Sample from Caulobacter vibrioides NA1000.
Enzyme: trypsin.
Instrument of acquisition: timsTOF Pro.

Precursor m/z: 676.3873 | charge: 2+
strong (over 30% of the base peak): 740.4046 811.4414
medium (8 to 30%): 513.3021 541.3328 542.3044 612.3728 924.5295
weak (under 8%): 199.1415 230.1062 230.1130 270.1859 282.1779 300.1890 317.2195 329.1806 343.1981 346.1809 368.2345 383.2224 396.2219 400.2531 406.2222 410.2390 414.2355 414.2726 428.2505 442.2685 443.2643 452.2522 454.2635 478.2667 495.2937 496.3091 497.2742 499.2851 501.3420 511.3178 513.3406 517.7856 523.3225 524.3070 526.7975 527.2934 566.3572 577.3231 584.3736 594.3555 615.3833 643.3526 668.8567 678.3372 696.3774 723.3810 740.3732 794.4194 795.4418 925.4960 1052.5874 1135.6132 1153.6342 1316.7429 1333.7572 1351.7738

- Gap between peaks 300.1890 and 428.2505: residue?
  The match is glutamine (Q): gap 128.0615, residue mass 128.0586.

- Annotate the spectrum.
  346.1809	y3
542.3044	y5
643.3526	y6
740.4046	y7
811.4414	y8
406.2222	y8^2+
924.5295	y9
1052.5874	y10
526.7975	y10^2+
1153.6342	y11
577.3231	y11^2+
199.1415	b2
300.1890	b3
428.2505	b4
541.3328	b5
612.3728	b6
723.3810	y7-NH3
794.4194	y8-NH3
517.7856	y10-H2O^2+
1135.6132	y11-H2O
282.1779	b3-H2O
410.2390	b4-H2O
523.3225	b5-H2O
524.3070	b5-NH3
594.3555	b6-H2O
400.2531	a4
513.3406	a5
584.3736	a6
1351.7738	prec
230.1130	int(TQ)
329.1806	int(VTQ)
343.1981	int(TQL)
414.2355	int(TQLA)
442.2685	int(VTQL)
452.2522	int(PTPVG)

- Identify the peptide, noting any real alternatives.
  VVTQLAPTPVGNR
Est. probability: 0.99
Alternative assignments: none found

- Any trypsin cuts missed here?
  Zero missed sites.

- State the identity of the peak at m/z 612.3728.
  m/z 612.3728 is due to b6, that is, the first 6 residues (VVTQLA), charge 1+.

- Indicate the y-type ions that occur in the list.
  y3, y5, y6, y7, y8, y9, y10 and y11.